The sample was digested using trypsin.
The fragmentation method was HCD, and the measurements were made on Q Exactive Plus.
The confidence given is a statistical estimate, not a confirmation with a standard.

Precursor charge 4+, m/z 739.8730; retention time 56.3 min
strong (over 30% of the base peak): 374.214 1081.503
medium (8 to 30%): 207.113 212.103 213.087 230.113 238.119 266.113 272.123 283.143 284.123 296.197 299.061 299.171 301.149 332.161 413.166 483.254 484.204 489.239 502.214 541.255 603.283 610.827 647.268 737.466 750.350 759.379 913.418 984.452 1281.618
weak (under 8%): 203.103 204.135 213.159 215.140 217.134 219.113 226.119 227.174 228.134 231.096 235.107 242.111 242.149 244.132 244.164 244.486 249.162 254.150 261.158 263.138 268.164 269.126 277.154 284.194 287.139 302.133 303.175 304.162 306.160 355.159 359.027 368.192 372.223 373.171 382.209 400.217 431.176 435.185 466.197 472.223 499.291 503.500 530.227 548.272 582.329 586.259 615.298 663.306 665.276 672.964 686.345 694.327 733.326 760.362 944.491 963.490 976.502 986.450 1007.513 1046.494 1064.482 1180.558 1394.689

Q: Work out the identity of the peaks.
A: {"303.175": "y2", "374.214": "y3", "489.239": "y4", "603.283": "y5", "750.350": "y6", "913.418": "y7", "984.452": "y8", "1081.503": "y9", "541.255": "y9(2+)", "1281.618": "y11", "1394.689": "y12", "231.096": "b2", "302.133": "b3", "431.176": "b4", "502.214": "b5", "665.276": "b6", "1064.482": "b10", "586.259": "y5-NH3", "733.326": "y6-NH3", "213.087": "b2-H2O", "284.123": "b3-H2O", "413.166": "b4-H2O", "484.204": "b5-H2O", "647.268": "b6-H2O", "203.103": "a2", "207.113": "AY-CO internal", "212.103": "QT-H2O internal", "213.159": "VI internal", "215.140": "IT internal", "230.113": "QT internal", "235.107": "AY internal", "268.164": "VPA internal", "272.123": "AEA internal", "277.154": "YL internal", "284.194": "AVI internal", "299.171": "LGQ internal", "301.149": "TQA internal", "332.161": "PAY internal", "373.171": "TAEA internal", "400.217": "LGQT internal", "435.185": "AEAY internal"}

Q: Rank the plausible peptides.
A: ETAEAYLGQTVTQAVITVPAYFNDAQR (99%)

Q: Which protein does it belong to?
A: Chaperone protein DnaK (dnaK_1, A0A9W6GRY0, Methylocystis echinoides), residues 125 to 151.

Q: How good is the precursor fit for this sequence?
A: Using the theoretical m/z of 739.8726, one obtains an error of +0.5 ppm.